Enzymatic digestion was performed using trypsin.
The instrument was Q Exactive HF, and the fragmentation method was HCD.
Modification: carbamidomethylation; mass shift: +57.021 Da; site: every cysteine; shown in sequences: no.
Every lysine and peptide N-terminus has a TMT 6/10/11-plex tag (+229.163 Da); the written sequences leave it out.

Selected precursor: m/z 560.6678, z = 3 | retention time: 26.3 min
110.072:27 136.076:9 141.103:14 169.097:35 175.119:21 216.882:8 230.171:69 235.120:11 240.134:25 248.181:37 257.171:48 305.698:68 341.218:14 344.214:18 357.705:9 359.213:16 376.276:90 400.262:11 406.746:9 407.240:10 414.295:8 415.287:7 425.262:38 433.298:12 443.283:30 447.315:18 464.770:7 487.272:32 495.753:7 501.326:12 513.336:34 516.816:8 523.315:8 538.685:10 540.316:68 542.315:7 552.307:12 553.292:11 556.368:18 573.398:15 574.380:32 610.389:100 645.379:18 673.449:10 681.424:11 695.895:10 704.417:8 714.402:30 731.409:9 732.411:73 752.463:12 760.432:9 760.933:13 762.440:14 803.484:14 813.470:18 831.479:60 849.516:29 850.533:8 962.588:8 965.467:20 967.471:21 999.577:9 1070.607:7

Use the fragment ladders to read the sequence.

In neutral form, the 3+ precursor at m/z 560.6678 has a mass of 1678.982 Da.

The y-ion series, read from the C-terminus, with a start of 19.018 (water plus a proton):
y1 376.276: +357.258 = K(+229.16)
y2 513.336: +137.060 = H
y3 610.389: +97.053 = P
y4 681.424: +71.035 = A
y5 752.463: +71.039 = A
y6 849.516: +97.053 = P
Step from the last y ion to MH+: 830.47 = unidentified residues

The b-ion series, read from the N-terminus, with a start of 1.007 (one proton):
b? 501.326: +500.319 = unidentified residues
b? 645.379: +144.053 = a mass that would fit G + S
b? 732.411: +87.032 = S
b? 831.479: +99.068 = V
b? 999.577: +168.098 = a mass that would fit A + P
b? 1070.607: +71.030 = A
Delta (MH+ - H2O - last b): 591.37 = unidentified residues

The steps fix {500.319}{144.053}SVPAAPHK, where a mass stands for residues that they leave open.

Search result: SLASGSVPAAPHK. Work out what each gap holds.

Gap 500.319 -> (+229.16)-SLA (500.316)
Gap 144.053 -> SG (144.053)
The peptide's calculated mass is 1678.977 Da.

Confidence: secure
Fragment annotation:
376.276 → y1
513.336 → y2
257.171 → y2++
610.389 → y3
305.698 → y3++
681.424 → y4
341.218 → y4++
752.463 → y5
849.516 → y6
425.262 → y6++
501.326 → b3
645.379 → b5
732.411 → b6
831.479 → b7
999.577 → b9
1070.607 → b10
714.402 → b6-H2O
813.470 → b7-H2O
704.417 → a6
803.484 → a7
141.103 → PA-CO internal
169.097 → PA internal
235.120 → PH internal
240.134 → PAA internal
110.072 → H immonium
230.171 → intact tag